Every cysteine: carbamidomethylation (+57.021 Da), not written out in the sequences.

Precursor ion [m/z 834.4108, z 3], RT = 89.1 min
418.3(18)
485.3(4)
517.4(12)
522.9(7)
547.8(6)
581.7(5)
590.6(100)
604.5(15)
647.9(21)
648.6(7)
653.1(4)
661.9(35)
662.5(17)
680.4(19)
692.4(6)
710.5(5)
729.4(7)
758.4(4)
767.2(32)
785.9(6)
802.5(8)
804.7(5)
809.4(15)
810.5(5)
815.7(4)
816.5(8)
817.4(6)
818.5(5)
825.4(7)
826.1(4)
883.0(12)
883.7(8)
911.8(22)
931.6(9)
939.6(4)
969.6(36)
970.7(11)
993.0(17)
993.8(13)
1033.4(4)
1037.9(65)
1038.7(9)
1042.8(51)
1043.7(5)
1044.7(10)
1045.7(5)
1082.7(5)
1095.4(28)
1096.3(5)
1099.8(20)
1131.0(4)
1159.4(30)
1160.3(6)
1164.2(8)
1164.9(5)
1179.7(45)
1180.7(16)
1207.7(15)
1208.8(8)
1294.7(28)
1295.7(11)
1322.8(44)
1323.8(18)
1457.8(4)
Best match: LPHQQVVELYDPICEYVNER
Confidence: secure, 99%
Modified residues: only the fixed ones; Monoisotopic mass: 2500.2057 Da; Mass error: +2.0 ppm; Explained intensity: 71%; Backbone bonds with an ion: 13 of 19; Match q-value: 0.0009; Taxon: Saccharomyces cerevisiae; Observed mass: 2500.211 Da
Annotation: 418.3 -> y3 | 485.3 -> y7(2+) | 517.4 -> y4 | 522.9 -> b9(2+) | 590.6 -> y9(2+) | 604.5 -> b10(2+) or b5 | 647.9 -> y10(2+) | 653.1 -> b11-18(2+) | 661.9 -> b11(2+) | 680.4 -> y5 | 710.5 -> b12(2+) | 729.4 -> y11(2+) | 767.2 -> b13(2+) | 785.9 -> y12(2+) | 802.5 -> b7 | 809.4 -> y6 | 810.5 -> y6 iso1 | 911.8 -> b15(2+) | 931.6 -> b8 | 969.6 -> y7 | 970.7 -> y7 iso1 | 993.0 -> b16(2+) | 1042.8 -> b17(2+) | 1044.7 -> b9 | 1045.7 -> b9 iso1 | 1082.7 -> y8 | 1099.8 -> b18(2+) | 1164.2 -> b19(2+) | 1179.7 -> y9 | 1180.7 -> y9 iso1 | 1207.7 -> b10 | 1208.8 -> b10 iso1 | 1294.7 -> y10 | 1295.7 -> y10 iso1 | 1322.8 -> b11 | 1323.8 -> b11 iso1 | 1457.8 -> y11

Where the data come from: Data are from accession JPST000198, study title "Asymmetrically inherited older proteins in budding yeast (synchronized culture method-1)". The material is from Saccharomyces cerevisiae. Sample conditions: material: mother cells; treatment: alpha-factor synchronization; time: one cell cycle after G1 release; fraction: fraction 5. Proteolytic enzyme: trypsin. The spectra were recorded on LTQ Orbitrap. Fragment masses are of low resolution, good to about 0.5 m/z.